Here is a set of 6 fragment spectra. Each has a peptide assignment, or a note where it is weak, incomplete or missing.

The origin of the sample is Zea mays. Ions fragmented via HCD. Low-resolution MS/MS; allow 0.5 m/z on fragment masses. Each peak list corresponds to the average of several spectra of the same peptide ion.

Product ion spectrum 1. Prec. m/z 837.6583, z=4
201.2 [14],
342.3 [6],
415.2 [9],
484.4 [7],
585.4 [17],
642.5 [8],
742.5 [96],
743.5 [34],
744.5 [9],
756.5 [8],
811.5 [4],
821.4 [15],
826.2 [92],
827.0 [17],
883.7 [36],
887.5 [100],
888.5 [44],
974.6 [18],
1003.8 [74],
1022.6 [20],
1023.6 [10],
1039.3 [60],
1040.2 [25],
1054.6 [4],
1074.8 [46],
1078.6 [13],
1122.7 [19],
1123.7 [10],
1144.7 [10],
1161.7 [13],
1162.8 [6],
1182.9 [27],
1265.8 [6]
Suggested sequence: VHQYMDIPSEAAEIIEENRPAPDWPQVGR
Est. probability: 90%
Also possible: n/a
Mods: none; Molecular formula: C147H223N41O47S; Intensity explained: 73%
Peak identities:
742.5 y6
1122.7 y10
826.2 y14++
1003.8 y17++
1039.3 y18++
1074.8 y19++
1182.9 y21++
821.4 y22+++
887.5 b7
642.5 b5-NH3
756.5 b6-H2O
1054.6 b9-NH3
743.5 y6 isotope
888.5 b7 isotope
1123.7 y10 isotope

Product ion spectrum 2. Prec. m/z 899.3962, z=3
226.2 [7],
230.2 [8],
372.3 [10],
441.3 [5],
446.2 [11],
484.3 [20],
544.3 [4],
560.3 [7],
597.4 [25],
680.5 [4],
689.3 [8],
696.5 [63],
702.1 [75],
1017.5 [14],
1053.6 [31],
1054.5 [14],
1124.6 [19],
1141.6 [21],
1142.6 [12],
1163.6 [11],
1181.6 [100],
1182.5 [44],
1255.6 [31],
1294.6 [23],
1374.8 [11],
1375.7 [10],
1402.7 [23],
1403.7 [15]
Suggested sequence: RPDDIVSDQDNFIGASNDTDMENK
Est. probability: 90%
Also possible: n/a
Mods: none; Molecular formula: C109H170N32O46S; Intensity explained: 87%
Peak identities:
1053.6 y9
1124.6 y10
1181.6 y11
1294.6 y12
484.3 b4
597.4 b5
696.5 b6
1141.6 b10
1255.6 b11
1402.7 b12
702.1 b12++
372.3 y3-H2O
1163.6 y11-H2O
226.2 a2
1054.5 y9 isotope
1142.6 b10 isotope
1182.5 y11 isotope
1403.7 b12 isotope

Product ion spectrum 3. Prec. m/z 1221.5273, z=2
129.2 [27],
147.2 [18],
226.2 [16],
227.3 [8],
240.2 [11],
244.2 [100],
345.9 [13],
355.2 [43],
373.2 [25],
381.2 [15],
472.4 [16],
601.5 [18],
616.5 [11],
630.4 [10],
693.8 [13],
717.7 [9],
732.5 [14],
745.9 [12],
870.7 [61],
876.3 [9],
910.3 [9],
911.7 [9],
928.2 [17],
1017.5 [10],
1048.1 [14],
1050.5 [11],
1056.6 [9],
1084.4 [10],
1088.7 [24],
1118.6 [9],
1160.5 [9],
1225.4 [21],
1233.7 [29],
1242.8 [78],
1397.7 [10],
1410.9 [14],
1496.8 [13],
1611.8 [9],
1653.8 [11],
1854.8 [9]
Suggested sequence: SQDQEN(+0.98)GGTNGQHAADVMEVEPK
Est. probability: 60%
Also possible: SQDQENGGTN(+0.98)GQHAADVMEVEPK (confidence 35%)
Same sequence; the site is what is uncertain.
Peak identities (top candidate):
147.2 y1
244.2 y2
373.2 y3
472.4 y4
601.5 y5
732.5 y6
1017.5 y9
1088.7 y10
1225.4 y11
1410.9 y13
870.7 y17++
1854.8 y18
928.2 y18++
1056.6 y20++
1496.8 b15
1611.8 b16
129.2 y1-H2O
226.2 y2-H2O
355.2 y3-H2O
1397.7 a14

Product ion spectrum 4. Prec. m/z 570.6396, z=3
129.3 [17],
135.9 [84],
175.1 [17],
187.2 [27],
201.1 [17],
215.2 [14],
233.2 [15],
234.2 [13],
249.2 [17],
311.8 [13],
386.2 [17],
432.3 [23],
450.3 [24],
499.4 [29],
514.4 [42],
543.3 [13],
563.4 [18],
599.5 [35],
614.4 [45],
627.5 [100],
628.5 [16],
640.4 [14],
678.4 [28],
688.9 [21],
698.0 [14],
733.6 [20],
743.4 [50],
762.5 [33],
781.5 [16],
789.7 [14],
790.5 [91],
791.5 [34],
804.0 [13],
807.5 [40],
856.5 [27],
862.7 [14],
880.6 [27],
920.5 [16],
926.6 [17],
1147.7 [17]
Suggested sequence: RIPFLYLEDIQM(+15.99)R
Est. probability: 99%
Also possible: n/a
Mods: oxidation on M12; Molecular formula: C78H124N20O21S; Intensity explained: 50%
Peak identities:
175.1 y1
450.3 y3
563.4 y4
678.4 y5
807.5 y6
920.5 y7
135.9 b2++
514.4 b4
627.5 b5
790.5 b6
1147.7 b9
432.3 y3-H2O
628.5 b5 isotope
791.5 b6 isotope

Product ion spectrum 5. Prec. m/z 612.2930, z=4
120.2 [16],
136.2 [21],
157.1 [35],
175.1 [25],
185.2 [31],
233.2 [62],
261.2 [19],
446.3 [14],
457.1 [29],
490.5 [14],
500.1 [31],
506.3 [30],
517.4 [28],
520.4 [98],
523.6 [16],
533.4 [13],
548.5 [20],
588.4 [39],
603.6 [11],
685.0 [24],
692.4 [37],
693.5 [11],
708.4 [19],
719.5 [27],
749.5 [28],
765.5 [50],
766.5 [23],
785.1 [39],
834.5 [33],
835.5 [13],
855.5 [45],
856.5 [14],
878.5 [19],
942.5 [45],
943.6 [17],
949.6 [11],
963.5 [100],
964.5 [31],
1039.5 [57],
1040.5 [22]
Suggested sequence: RVGTHNGSFHC(+57.02)DEALGC(+57.02)FLIR
Est. probability: 90%
Also possible: n/a
Mods: carbamidomethylation on C11 and carbamidomethylation on C17; Molecular formula: C104H160N34O31S2; Intensity explained: 30%
Peak identities:
175.1 y1
548.5 y4
708.4 y5
765.5 y6
878.5 y7
949.6 y8
685.0 b12++
457.1 b12+++
749.5 b13++
500.1 b13+++
785.1 b14++
157.1 y1-H2O or b3++
120.2 Imm-F
766.5 y6 isotope

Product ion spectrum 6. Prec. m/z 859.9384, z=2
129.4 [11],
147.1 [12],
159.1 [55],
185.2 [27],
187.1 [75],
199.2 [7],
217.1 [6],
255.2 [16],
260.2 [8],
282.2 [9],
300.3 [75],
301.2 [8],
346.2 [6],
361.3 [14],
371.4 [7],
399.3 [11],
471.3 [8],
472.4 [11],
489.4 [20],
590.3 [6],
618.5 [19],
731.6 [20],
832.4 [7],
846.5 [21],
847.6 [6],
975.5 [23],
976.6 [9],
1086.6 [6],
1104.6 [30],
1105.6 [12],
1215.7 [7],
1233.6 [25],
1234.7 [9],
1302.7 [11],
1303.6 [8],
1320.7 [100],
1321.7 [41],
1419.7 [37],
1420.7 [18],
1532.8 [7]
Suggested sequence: SVIVSEEEDLEQTLK
Est. probability: 99%
Also possible: n/a
Mods: none; Molecular formula: C73H123N17O30; Intensity explained: 87%
Peak identities:
147.1 y1
260.2 y2
361.3 y3
489.4 y4
618.5 y5
731.6 y6
846.5 y7
975.5 y8
1104.6 y9
1233.6 y10
1320.7 y11
1419.7 y12
1532.8 y13
187.1 b2
300.3 b3
399.3 b4
471.3 y4-H2O
472.4 y4-NH3
1086.6 y9-H2O
1215.7 y10-H2O
1302.7 y11-H2O
282.2 b3-H2O
159.1 a2
371.4 a4
847.6 y7 isotope
976.6 y8 isotope
1105.6 y9 isotope
1234.7 y10 isotope
1321.7 y11 isotope
1420.7 y12 isotope